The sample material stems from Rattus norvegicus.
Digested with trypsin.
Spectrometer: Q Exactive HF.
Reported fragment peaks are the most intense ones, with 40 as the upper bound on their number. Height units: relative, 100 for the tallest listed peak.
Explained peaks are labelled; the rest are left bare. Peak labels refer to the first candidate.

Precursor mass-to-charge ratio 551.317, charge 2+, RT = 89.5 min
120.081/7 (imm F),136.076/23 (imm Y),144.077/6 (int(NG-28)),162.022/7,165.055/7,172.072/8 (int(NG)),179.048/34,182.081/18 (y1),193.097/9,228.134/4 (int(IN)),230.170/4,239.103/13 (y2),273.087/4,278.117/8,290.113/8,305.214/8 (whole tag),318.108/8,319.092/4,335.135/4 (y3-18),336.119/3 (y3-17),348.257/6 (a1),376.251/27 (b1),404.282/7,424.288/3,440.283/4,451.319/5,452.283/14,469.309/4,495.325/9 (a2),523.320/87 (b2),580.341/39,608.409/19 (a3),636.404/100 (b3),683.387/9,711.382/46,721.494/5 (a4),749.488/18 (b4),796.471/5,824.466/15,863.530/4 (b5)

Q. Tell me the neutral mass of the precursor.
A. 1100.619 Da, obtained as 2 × (m/z − 1.00728).

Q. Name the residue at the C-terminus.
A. Tyrosine, symbol Y.

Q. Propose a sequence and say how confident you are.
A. [TMTpro]-AFLINGY - 90%; or [TMTpro]-AFLLNGY - 10%
These differ only by I and L, which have the same mass.

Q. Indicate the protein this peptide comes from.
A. Ankyrin repeat and sterile alpha motif domain-containing protein 1B (Anks1b, P0C6S7), residues 904 to 910; number of other genes with the same peptide: 3.

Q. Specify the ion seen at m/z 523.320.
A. m/z 523.320, ion b2, the first 2 residues (AF), charge 1+.